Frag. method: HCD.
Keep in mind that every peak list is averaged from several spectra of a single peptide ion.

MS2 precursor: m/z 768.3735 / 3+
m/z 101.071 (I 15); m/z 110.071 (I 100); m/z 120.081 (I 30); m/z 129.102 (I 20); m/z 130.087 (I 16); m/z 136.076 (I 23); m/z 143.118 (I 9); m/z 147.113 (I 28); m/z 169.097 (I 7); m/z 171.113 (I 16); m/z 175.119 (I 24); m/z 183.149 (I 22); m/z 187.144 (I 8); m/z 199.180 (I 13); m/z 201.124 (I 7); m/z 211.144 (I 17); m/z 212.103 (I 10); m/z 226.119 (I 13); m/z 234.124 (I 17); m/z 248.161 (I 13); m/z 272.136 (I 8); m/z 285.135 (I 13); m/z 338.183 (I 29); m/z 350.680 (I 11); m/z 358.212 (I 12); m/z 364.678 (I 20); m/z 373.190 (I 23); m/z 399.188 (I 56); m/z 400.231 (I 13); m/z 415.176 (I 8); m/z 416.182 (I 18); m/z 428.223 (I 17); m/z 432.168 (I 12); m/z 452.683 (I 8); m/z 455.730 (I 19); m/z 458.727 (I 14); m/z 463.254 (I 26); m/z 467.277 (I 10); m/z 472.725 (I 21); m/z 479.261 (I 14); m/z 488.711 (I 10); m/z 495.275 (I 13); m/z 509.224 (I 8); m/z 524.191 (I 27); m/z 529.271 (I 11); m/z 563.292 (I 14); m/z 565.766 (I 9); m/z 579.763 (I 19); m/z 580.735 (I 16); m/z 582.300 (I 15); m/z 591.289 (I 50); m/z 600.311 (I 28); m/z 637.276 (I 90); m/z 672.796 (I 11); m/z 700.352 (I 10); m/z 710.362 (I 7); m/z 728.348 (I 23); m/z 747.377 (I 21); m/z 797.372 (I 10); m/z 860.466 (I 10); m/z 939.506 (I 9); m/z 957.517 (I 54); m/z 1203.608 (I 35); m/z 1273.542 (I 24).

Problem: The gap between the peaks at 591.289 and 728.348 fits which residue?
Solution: Between the peaks lies a gap of 137.059, matching histidine (H), for which the residue mass is 137.059.

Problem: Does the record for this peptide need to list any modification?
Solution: No, there is none to report.

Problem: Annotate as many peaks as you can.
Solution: 147.113 is y1+, 248.161 is y2+, 463.254 is y4+, 600.311 is y5+, 747.377 is y6+, 860.466 is y7+, 957.517 is y8+, 479.261 is y8++, 272.136 is b2+, 428.223 is b4+, 591.289 is b5+, 728.348 is b6+, 364.678 is b6++, 416.182 is b7++, 472.725 is b8++, 529.271 is b9++, 129.102 is y1-H2O+, 130.087 is y1-NH3+, 358.212 is y3-H2O+, 582.300 is y5-H2O+, 939.506 is y8-H2O+, 563.292 is y10-H2O++, 400.231 is a4+, 700.352 is a6+, 169.097 is internal-AP, 183.149 is internal-PL-CO, 211.144 is internal-PL, 285.135 is internal-FH, 495.275 is internal-PLFH, 710.362 is internal-PLFHSQ, 101.071 is imm. Q, 110.071 is imm. H, 120.081 is imm. F, 136.076 is imm. Y

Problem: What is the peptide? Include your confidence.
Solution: RDGVYHCLICDAPLFHSQTK, very strong

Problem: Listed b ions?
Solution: b2, b4, b5, b6, b7, b8 and b9.

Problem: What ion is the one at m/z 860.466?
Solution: mz=860.466; ion=y7+; description=the last 7 residues (LFHSQTK), charge 1+